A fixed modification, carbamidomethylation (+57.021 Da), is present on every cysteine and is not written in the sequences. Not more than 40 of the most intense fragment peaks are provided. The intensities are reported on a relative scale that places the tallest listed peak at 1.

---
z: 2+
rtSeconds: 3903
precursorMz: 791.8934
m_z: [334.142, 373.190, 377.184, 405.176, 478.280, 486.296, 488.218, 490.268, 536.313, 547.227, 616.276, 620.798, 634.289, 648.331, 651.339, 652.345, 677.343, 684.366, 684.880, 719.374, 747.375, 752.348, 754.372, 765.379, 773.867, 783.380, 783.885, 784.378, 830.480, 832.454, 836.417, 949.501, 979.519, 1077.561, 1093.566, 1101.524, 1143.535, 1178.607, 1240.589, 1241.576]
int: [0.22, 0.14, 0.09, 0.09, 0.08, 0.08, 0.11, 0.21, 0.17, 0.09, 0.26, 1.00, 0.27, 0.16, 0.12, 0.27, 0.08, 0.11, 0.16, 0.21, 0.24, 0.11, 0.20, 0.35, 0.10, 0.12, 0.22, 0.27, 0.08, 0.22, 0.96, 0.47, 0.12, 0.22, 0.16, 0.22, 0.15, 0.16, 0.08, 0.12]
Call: FDAATQIANDEFLK, probability 99%
Chemical formula: C71H107N17O24 | Monoisotopic mass: 1581.7675 Da | Explained intensity: 50% | Bonds covered: 8 of 13 | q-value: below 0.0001 | Order not shown by the fragments: F1-A3, E11-K14
Peak labels: 836.42 = y7; 949.50 = y8; 765.38 = y6; 634.29 = b6; 616.28 = b6-H2O; 747.38 = b7; 334.14 = b3; 783.89 = precursor-NH3²⁺+i; 1077.56 = y9; 719.37 = a7; 536.31 = y4; 1178.61 = y10; 651.34 = y5; 783.38 = precursor-NH3²⁺; 488.22 = b5-H2O; 377.18 = a4; 405.18 = b4

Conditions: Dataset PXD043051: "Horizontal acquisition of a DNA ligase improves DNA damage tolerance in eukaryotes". Derived from Adineta vaga. The sample: material: whole animal soluble protein extract. The digestion used trypsin. The spectra were recorded on timsTOF Pro.